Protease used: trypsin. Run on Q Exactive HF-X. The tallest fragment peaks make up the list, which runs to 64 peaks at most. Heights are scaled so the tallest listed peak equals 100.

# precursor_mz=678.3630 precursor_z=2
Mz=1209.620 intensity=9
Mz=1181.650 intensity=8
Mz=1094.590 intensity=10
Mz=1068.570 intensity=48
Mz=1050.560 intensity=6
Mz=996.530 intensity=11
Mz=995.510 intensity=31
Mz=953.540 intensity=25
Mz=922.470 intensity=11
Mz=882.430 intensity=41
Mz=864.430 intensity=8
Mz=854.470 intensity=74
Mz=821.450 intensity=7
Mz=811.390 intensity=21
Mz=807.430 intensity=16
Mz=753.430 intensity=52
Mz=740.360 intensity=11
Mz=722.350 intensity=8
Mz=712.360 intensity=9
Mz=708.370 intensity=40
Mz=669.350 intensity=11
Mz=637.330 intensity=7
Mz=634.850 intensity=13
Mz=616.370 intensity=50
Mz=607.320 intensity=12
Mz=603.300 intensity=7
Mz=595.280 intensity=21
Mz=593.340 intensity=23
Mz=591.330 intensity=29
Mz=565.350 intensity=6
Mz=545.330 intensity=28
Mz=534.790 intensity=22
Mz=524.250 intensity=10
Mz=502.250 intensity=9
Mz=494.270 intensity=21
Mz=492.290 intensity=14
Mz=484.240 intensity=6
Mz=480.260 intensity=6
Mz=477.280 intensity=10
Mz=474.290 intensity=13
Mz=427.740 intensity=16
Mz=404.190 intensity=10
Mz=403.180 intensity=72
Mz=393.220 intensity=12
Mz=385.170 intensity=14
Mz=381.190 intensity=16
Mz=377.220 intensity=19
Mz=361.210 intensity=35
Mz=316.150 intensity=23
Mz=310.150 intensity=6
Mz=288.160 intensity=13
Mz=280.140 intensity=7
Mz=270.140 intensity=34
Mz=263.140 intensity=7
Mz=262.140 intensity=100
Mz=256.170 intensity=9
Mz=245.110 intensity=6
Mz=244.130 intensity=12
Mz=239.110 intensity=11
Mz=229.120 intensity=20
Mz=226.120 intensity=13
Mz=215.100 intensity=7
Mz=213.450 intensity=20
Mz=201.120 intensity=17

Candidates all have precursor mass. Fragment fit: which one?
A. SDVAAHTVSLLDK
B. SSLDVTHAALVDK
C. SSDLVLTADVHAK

Answer: B
The number of matched b and y ions is 4 for A, 26 for B and 10 for C.

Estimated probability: 99%
Annotation:
229.120: internal-LD
244.130: y2-18
245.110: y2-17
262.140: y2
270.140: b3-18
280.140: internal-HAA
288.160: b3
310.150: internal-THA
316.150: internal-SLD
361.210: y3
377.220: y7(2+)
381.190: internal-THAA
385.170: b4-18
403.180: b4
427.740: y8(2+)
474.290: y4
477.280: y9(2+)
484.240: b5-18
502.250: b5
534.790: y10(2+)
545.330: y5
591.330: y11(2+)
603.300: b6
616.370: y6
634.850: y12(2+)
669.350: prec-18(2+)
712.360: a7
722.350: b7-18
740.360: b7
753.430: y7
811.390: b8
854.470: y8
864.430: b9-18
882.430: b9
953.540: y9
995.510: b10
1050.560: y10-18
1068.570: y10
1094.590: b11
1181.650: y11
1209.620: b12